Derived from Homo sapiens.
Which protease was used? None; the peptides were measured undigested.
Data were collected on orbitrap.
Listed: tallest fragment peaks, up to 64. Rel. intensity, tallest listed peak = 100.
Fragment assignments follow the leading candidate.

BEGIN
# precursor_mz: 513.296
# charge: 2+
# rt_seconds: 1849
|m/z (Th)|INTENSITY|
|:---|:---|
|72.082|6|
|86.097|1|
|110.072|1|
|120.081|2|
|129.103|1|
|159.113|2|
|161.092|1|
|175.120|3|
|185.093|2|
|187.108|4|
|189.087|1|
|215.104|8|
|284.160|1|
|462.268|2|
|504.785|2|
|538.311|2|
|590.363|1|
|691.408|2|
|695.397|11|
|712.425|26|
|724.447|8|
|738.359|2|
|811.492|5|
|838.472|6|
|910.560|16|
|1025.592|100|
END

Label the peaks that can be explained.
175.120 [y1+ +R], 712.425 [y6+], 811.492 [y7+ +V], 910.560 [y8+ +V], 215.104 [b2+ +DV], 695.397 [y6-NH3+], 187.108 [a2+], 504.785 [parent-NH3++], 1025.592 [parent+], 538.311 [int PVGQR], 72.082 [immonium V]

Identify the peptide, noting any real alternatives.
DVVPVGQRR
Certainty: confident

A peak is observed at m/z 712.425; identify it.
Assignment for m/z 712.425: y6+, i.e. the last 6 residues (PVGQRR), charge 1+.

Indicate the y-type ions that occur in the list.
y1, y6, y7 and y8.

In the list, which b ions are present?
b2.